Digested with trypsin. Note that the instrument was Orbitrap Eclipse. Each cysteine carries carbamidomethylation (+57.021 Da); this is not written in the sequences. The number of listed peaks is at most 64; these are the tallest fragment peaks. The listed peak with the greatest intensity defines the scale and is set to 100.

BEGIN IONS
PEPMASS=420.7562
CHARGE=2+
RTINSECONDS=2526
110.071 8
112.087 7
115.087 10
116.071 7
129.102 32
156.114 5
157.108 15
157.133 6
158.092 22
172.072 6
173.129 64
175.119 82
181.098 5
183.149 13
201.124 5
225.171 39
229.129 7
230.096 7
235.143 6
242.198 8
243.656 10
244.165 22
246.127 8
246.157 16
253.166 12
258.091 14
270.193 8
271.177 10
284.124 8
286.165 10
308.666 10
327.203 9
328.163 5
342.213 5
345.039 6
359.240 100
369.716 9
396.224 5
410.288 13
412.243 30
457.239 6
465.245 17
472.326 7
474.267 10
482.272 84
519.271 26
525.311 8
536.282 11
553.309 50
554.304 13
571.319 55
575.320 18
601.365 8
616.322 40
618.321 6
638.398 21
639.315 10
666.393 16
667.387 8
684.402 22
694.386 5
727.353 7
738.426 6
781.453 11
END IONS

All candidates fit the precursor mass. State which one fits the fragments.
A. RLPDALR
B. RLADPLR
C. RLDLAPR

Option A.

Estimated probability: 0.99
Ions assigned: 359.240 -> y(3) | 482.272 -> b(4) | 175.119 -> y(1) | 571.319 -> y(5) | 553.309 -> b(5) | 412.243 -> precursor-NH3²⁺ | 158.092 -> y(1)-NH3 | 684.402 -> y(6) | 638.398 -> a(6) | 465.245 -> b(4)-NH3 | 666.393 -> b(6) | 157.108 -> y(1)-H2O | 253.166 -> b(2)-NH3 | 536.282 -> b(5)-NH3 | 286.165 -> y(5)²⁺ | 474.267 -> y(4) | 271.177 -> y(2)-NH3 | 284.124 -> internal-PDA | 525.311 -> a(5) | 270.193 -> b(2) | 242.198 -> a(2) | 112.087 -> Imm-R-NH3 | 457.239 -> y(4)-NH3 | 342.213 -> y(3)-NH3